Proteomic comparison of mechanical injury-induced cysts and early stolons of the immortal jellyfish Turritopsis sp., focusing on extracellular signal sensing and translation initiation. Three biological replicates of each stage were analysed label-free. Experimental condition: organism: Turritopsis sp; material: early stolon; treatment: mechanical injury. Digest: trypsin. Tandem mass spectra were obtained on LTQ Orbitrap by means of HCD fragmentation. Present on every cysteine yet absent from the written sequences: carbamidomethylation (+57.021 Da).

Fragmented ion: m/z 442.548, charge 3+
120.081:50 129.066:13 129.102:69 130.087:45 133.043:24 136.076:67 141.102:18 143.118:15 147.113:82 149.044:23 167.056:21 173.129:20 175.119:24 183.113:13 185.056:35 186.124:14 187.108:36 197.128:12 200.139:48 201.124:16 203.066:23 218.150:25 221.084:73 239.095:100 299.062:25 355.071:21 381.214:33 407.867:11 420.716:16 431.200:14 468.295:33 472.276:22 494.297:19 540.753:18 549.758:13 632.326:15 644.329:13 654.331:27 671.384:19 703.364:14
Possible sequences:
- NIEEHAAADVEK [good]
Theoretical neutral mass: 1324.6259 Da
Matched intensity: 27%
Bond coverage: 5 of 11
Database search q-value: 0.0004
Observed mass: 1324.622 Da
Stretches of unproven order: N1-I2, A7-E11
Peak labels:
* 147.113 = y1
* 632.326 = y6
* 703.364 = y7
* 420.716 = y8++
* 549.758 = y10++
* 129.102 = y1-H2O
* 130.087 = y1-NH3
* 540.753 = y10-H2O++
* 200.139 = a2